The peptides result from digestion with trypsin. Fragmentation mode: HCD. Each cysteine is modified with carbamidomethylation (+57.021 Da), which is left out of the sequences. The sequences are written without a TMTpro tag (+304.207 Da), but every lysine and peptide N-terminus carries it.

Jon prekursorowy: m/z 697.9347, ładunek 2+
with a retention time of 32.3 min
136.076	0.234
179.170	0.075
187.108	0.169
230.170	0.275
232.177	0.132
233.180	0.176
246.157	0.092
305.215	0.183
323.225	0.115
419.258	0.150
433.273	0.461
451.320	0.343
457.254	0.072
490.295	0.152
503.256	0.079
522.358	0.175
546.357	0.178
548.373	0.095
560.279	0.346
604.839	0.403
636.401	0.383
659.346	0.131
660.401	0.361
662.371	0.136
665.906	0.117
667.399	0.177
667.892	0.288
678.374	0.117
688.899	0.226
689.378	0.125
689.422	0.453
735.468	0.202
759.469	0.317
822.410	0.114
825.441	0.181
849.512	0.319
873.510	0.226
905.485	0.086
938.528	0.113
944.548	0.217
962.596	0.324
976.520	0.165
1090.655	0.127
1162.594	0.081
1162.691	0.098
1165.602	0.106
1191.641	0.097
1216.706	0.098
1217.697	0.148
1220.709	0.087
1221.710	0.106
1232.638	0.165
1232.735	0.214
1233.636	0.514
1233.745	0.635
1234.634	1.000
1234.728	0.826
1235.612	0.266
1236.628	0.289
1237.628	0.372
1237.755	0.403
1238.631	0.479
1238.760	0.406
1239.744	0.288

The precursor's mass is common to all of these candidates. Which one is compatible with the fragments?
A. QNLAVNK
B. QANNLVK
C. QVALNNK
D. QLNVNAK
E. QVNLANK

Best fit: D
Matches (b and y ions) = 6 for A, 4 for B, 4 for C, 12 for D and 6 for E.

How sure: 0.99
Fragment ions: 451.320 [y1+], 522.358 [y2+], 636.401 [y3+], 735.468 [y4+], 849.512 [y5+], 962.596 [y6+], 433.273 [b1+], 546.357 [b2+], 660.401 [b3+], 759.469 [b4+], 873.510 [b5+], 944.548 [b6+], 689.422 [p-NH3++], 305.215 [whole tag]